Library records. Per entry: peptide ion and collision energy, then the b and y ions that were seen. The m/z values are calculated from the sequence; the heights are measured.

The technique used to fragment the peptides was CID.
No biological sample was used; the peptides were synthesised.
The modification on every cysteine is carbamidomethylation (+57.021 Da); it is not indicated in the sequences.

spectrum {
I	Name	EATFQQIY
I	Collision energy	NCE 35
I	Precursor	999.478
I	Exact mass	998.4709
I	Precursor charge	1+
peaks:
(423.224,2) "y3"
(551.282,3) "y4"
(577.262,5) "b5"
(698.351,4) "y5"
(705.320,16) "b6"
(799.398,5) "y6"
(818.404,100) "b7"
}

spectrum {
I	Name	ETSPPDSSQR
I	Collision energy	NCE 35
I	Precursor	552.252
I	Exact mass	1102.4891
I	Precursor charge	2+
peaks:
(175.119,2) "y1"
(303.178,4) "y2"
(318.130,2) "b3"
(390.210,6) "y3"
(393.691,100) "y7 2+"
(437.207,19) "y8 2+"
(477.242,10) "y4"
(487.731,1) "y9 2+"
(512.235,4) "b5"
(592.269,3) "y5"
(627.262,2) "b6"
(689.321,9) "y6"
(714.294,1) "b7"
(786.374,14) "y7"
(873.406,4) "y8"
}

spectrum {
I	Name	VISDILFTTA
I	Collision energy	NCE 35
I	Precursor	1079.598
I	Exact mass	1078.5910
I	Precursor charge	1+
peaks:
(415.219,4) "b4"
(528.303,19) "b5"
(552.303,6) "y5"
(641.387,37) "b6"
(665.387,2) "y6"
(788.455,100) "b7"
(867.446,6) "y8"
(889.503,73) "b8"
(990.551,94) "b9"
}

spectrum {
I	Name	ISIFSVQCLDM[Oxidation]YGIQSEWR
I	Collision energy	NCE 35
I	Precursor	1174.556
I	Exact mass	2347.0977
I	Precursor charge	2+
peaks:
(361.198,15) "y2"
(461.276,1) "b4"
(490.241,10) "y3"
(548.308,1) "b5"
(577.273,45) "y4"
(647.376,4) "b6"
(705.331,69) "y5"
(707.327,4) "y11 2+"
(775.435,7) "b7"
(787.342,3) "y12 2+"
(818.416,22) "y6"
(851.372,7) "y13 2+"
(875.437,100) "y7"
(900.906,2) "y14 2+"
(935.466,6) "b8"
(944.422,14) "y15 2+"
(1017.956,16) "y16 2+"
(1038.500,47) "y8"
(1048.550,5) "b9"
(1074.498,14) "y17 2+"
(1118.014,2) "y18 2+"
(1163.577,7) "b10"
(1185.536,22) "y9"
(1300.563,66) "y10"
(1310.612,11) "b11"
(1413.647,23) "y11"
(1473.675,15) "b12"
(1530.697,7) "b13"
(1573.677,51) "y12"
(1643.781,27) "b14"
(1701.736,38) "y13"
(1771.839,19) "b15"
(1800.804,5) "y14"
(1858.871,4) "b16"
(1887.836,15) "y15"
(1987.914,11) "b17"
}

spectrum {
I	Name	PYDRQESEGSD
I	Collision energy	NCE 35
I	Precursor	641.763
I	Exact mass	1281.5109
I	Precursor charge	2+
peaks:
(221.077,7) "y2"
(261.123,9) "b2"
(278.098,9) "y3"
(376.150,20) "b3"
(395.180,7) "b6 2+"
(407.141,2) "y4"
(438.696,11) "b7 2+"
(494.173,30) "y5"
(503.217,39) "b8 2+"
(531.728,57) "b9 2+"
(532.251,46) "b4"
(575.244,100) "b10 2+"
(593.236,17) "y10 2+"
(623.216,76) "y6"
(660.310,9) "b5"
(789.353,74) "b6"
(876.385,37) "b7"
(907.375,26) "y8"
(1005.427,50) "b8"
(1022.402,33) "y9"
(1062.449,17) "b9"
(1149.481,4) "b10"
(1185.465,11) "y10"
}

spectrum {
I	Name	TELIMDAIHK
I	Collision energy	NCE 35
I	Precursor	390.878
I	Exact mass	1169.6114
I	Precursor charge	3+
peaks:
(147.113,2) "y1"
(199.132,10) "y3 2+"
(231.098,28) "b2"
(234.650,10) "y4 2+"
(284.172,4) "y2"
(292.164,2) "y5 2+"
(344.182,4) "b3"
(357.684,7) "y6 2+"
(397.256,2) "y3"
(414.226,12) "y7 2+"
(457.266,4) "b4"
(468.293,4) "y4"
(470.768,100) "y8 2+"
(512.760,2) "b9 2+"
(535.289,12) "y9 2+"
(583.320,8) "y5"
(703.333,2) "b6"
(714.360,17) "y6"
(827.444,1) "y7"
}

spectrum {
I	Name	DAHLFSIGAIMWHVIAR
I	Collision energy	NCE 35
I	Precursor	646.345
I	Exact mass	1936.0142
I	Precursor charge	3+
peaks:
(298.187,5) "y5 2+"
(324.130,23) "b3"
(359.240,9) "y3"
(391.227,9) "y6 2+"
(437.214,18) "b4"
(456.732,14) "b9 2+"
(458.309,18) "y4"
(513.274,14) "b10 2+"
(577.319,23) "y10 2+"
(578.795,9) "b11 2+"
(584.283,100) "b5"
(595.367,32) "y5"
(633.861,27) "y11 2+"
(677.377,32) "y12 2+"
(740.364,18) "b13 2+"
(750.911,77) "y13 2+"
(781.447,36) "y6"
(784.399,5) "b7"
(789.898,14) "b14 2+"
(807.453,64) "y14 2+"
(841.420,9) "b8"
(846.440,14) "b15 2+"
(875.982,9) "y15 2+"
(881.958,9) "b16 2+"
(912.457,86) "b9"
(1025.542,18) "b10"
(1156.582,5) "b11"
}